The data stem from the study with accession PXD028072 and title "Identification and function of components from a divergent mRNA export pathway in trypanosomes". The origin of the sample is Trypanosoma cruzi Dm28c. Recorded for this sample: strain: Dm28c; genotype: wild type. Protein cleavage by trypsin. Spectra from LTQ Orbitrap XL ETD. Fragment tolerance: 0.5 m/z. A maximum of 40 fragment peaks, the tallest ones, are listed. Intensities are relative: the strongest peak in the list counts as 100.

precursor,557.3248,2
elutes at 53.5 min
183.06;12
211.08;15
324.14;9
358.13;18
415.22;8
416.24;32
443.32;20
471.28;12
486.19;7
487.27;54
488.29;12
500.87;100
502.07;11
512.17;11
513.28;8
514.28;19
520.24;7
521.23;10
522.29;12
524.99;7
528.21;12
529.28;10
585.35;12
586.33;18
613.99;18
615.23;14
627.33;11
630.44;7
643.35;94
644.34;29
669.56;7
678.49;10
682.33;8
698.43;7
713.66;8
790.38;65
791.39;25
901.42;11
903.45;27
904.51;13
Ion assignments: y4 = 416.24, y5 = 487.27, y6 = 586.33, y7 = 643.35, y8 = 790.38, y9 = 903.45, y10++ = 500.87, b2 = 211.08, b3 = 324.14, b4 = 471.28, b5 = 528.21, b6 = 627.33, b7 = 698.43, a2 = 183.06, a4 = 443.32, y5 M+1 = 488.29, y7 M+1 = 644.34, y8 M+1 = 791.39, y9 M+1 = 904.51
First choice: IPLFGVAPSGR, probability 99%
Elemental formula: C52H84N14O13
Precursor error: +0.7 ppm
Protein: Tob55 (TCDM_07796, V5D9V3)
Residues: 463-473
Organism: Trypanosoma cruzi
Measured neutral mass: 1112.635 Da